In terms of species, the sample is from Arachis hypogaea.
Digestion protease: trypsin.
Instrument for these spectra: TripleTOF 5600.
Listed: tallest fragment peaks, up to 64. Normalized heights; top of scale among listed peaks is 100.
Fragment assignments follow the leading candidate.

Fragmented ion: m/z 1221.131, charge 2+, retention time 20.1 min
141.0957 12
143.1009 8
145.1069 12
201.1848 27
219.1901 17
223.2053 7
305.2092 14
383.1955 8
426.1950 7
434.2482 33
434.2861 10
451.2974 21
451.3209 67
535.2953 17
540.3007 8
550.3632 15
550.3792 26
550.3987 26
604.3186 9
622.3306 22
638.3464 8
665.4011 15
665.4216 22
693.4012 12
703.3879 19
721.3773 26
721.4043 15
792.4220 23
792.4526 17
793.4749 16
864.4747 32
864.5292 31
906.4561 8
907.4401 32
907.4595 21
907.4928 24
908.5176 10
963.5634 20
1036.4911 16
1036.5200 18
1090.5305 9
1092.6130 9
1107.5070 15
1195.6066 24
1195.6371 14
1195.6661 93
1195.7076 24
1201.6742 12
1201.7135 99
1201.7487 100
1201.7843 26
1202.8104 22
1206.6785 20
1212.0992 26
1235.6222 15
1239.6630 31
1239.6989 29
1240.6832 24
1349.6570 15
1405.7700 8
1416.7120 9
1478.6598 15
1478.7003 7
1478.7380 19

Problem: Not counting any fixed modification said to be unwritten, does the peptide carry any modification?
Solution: Modified: yes (an iTRAQ 8-plex tag on the N-terminus and an iTRAQ 8-plex tag on K17).

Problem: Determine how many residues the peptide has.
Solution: The peptide has 17 residues.

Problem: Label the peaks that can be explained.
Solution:
  451.3209 y1 +K(itraq8)
  550.3792 y2 +V
  665.4216 y3 +D
  793.4749 y4 +Q
  864.5292 y5 +A
  963.5634 y6 +V
  1092.6130 y7 +E
  1206.6785 y8 +N
  1405.7700 y10 +AQ
  703.3879 y10++
  434.2482 b1 +(itraq8)-E
  535.2953 b2 +T
  622.3306 b3 +S
  721.4043 b4 +V
  792.4526 b5 +A
  907.4595 b6 +D
  1036.5200 b7 +E
  1107.5070 b8 +A
  1235.6222 b9 +Q
  1349.6570 b10 +N
  1478.7003 b11 +E
  434.2861 y1-NH3
  604.3186 b3-H2O
  1212.0992 p-H2O++
  305.2092 whole tag

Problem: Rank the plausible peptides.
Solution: (itraq8)-ETSVADEAQNEVAQDVK(itraq8), probability 99%

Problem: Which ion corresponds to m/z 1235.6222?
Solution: The peak at m/z 1235.6222 is assigned to b9, which represents the first 9 residues (ETSVADEAQ), charge 1+.

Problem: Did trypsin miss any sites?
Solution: There are none.

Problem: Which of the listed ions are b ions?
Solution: b1, b2, b3, b4, b5, b6, b7, b8, b9, b10 and b11.

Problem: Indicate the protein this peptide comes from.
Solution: Uncharacterized protein (Ahy_A09g045038, A0A445BLD8), residues 563 to 579; number of other genes with the same peptide: 2.